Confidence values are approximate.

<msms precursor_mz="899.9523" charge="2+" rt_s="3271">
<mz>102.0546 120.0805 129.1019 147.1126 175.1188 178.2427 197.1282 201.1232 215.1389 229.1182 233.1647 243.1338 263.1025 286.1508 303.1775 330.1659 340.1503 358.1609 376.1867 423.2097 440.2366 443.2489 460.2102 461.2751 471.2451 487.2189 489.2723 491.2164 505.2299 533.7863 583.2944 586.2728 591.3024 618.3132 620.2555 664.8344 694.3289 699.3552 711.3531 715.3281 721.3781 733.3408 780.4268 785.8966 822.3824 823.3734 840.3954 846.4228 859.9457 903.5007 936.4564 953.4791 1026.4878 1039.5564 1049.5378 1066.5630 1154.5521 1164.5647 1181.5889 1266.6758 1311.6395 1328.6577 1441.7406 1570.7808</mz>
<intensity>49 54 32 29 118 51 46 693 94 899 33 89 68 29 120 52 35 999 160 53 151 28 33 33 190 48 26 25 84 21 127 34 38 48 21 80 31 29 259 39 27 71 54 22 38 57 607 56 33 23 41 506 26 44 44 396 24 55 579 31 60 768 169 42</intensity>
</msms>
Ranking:
- DLEIFDLIEQE[Methyl]HQR - fairly high
PTMs: methylation on E11
Calculated mass: 1797.8897 Da
Precursor error: +0.2 ppm
Observed mass: 1797.890 Da
Residues the ladder does not order: D1-L2
Peak assignments:
175.1188,y1 +R
303.1775,y2 +Q
440.2366,y3 +H
583.2944,y4 +E[Methyl]
711.3531,y5 +Q
840.3954,y6 +E
953.4791,y7 +I
1066.5630,y8 +L
533.7863,y8(2+)
1181.5889,y9 +D
591.3024,y9(2+)
1328.6577,y10 +F
664.8344,y10(2+)
1441.7406,y11 +I
721.3781,y11(2+)
1570.7808,y12 +E
785.8966,y12(2+)
229.1182,b2 +DL
358.1609,b3 +E
471.2451,b4 +I
618.3132,b5 +F
733.3408,b6 +D
846.4228,b7 +L
286.1508,y2-17
423.2097,y3-17
694.3289,y5-17
822.3824,y6-18
823.3734,y6-17
936.4564,y7-17
1049.5378,y8-17
1164.5647,y9-17
1311.6395,y10-17
340.1503,b3-18
715.3281,b6-18
201.1232,a2
330.1659,a3
443.2489,a4
215.1389,int(LE-28)
243.1338,int(LE)
263.1025,int(FD)
376.1867,int(IFD)
489.2723,int(IFDL)
505.2299,int(EIFD)
102.0546,E immonium
120.0805,F immonium

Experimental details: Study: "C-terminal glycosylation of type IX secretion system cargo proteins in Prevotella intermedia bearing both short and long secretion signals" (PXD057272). This one is from Prevotella intermedia ATCC 25611 = DSM 20706. Experimental condition: strain: ATCC 25611; medium: brain-heart infusion and tryptic soy broth with hemin, vitamin K and cysteine; time: 24 h growth. Digestion of the proteins employed trypsin. Instrument used: Orbitrap Fusion Lumos.